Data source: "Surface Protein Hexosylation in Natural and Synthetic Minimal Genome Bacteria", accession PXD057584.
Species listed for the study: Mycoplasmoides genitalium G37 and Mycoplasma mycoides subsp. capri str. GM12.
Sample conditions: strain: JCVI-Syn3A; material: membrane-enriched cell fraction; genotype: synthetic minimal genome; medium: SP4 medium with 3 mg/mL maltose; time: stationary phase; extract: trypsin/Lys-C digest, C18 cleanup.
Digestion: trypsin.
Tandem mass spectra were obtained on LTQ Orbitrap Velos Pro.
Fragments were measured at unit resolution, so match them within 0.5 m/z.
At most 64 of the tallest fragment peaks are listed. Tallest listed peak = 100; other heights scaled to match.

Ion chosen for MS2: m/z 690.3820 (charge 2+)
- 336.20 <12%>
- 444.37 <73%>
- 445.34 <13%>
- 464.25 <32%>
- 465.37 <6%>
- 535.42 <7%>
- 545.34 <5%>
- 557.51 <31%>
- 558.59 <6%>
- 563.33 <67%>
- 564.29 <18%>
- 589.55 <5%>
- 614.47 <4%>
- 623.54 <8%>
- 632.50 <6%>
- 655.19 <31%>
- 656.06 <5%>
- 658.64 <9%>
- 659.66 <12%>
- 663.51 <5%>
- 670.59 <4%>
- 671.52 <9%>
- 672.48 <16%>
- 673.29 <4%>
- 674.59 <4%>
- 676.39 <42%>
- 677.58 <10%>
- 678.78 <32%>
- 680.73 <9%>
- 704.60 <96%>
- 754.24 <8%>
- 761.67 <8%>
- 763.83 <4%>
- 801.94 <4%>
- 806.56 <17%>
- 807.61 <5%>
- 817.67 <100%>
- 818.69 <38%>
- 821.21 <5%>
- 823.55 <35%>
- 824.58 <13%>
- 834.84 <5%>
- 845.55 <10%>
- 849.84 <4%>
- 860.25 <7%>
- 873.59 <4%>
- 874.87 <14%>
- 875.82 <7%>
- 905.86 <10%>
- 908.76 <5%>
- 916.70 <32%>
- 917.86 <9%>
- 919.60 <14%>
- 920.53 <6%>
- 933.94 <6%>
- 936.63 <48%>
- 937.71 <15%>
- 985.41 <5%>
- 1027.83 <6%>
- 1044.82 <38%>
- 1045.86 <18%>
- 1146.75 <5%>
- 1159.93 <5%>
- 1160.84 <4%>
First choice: [Carbamidomethyl]-YDQVIFLPISK
ID confidence: 0.80
Other possibilities: YD[Carbamidomethyl]QVIFLPISK [0.05]
Same sequence; the site is what is uncertain.
Precursor neutral mass: 1378.749 Da
Explained peaks (first sequence): {"y(7)": 817.67, "y(6)": 704.60, "y(4)": 444.37, "b(4)": 563.33, "b(7)": 936.63, "b(5)": 676.39, "y(9)": 1044.82, "y(7) M+1": 818.69, "b(6)": 823.55, "y(8)": 916.70, "b(3)": 464.25, "y(5)": 557.51, "b(4) M+1": 564.29, "y(9) M+1": 1045.86, "b(6)-NH3": 806.56, "b(7) M+1": 937.71, "b(7)-NH3": 919.60, "b(6) M+1": 824.58, "y(4) M+1": 445.34, "b(2)": 336.20, "b(5) M+1": 677.58, "y(8) M+1": 917.86, "a(4)": 535.42, "y(5) M+1": 558.59, "b(7)-NH3 M+1": 920.53, "y(9)-NH3": 1027.83, "b(3) M+1": 465.37, "y(10)": 1159.93, "b(4)-H2O": 545.34, "b(6)-NH3 M+1": 807.61, "b(9)": 1146.75, "y(10) M+1": 1160.84}